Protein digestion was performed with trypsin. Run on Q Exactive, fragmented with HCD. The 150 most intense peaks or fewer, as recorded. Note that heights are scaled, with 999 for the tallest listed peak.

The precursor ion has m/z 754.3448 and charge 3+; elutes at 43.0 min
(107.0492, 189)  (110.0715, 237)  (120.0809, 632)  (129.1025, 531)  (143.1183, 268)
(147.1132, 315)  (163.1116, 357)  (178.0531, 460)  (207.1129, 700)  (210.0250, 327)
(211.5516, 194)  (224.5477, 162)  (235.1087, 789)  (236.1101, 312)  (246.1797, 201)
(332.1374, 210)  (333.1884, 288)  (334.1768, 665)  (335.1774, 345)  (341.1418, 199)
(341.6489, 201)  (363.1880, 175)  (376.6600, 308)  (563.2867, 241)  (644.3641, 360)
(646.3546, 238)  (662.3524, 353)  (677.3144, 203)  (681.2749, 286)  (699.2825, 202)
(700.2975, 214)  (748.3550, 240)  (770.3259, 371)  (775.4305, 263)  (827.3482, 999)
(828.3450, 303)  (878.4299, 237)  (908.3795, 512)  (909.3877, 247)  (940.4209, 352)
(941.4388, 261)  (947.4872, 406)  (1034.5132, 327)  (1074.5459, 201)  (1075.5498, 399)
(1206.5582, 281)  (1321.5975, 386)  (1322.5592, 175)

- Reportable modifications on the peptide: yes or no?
  Reportable modification: yes; carbamidomethylation on C5.

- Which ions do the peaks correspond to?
  - 147.11: y1 +K
- 246.18: y2 +V
- 563.29: y5 +DMA
- 662.35: y6 +V
- 775.43: y7 +I
- 947.49: y9 +GD
- 1034.51: y10 +S
- 1206.56: y12 +GD
- 1321.60: y13 +D
- 699.28: b7
- 770.33: b8 +A
- 827.35: b9 +G
- 940.42: b10 +I
- 129.10: y1-H2O
- 681.27: b7-H2O
- 341.14: b7-H2O²⁺
- 376.66: b8-H2O²⁺
- 748.36: precursor-H2O³⁺
- 110.07: imm. H
- 828.35: b9 isotope

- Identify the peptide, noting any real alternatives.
  1) HAAAC(cam)STAGIDGDSGDIVDMAVK (99%)

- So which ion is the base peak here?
  The signal at m/z 827.3482 corresponds to b9, namely the first 9 residues (HAAACSTAG), charge 1+.

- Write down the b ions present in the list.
  b7, b8, b9 and b10.

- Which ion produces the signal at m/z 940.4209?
  The ion b10 gives the peak at m/z 940.4209; it corresponds to the first 10 residues (HAAACSTAGI), charge 1+.

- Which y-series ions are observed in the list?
  y1, y2, y5, y6, y7, y9, y10, y12 and y13.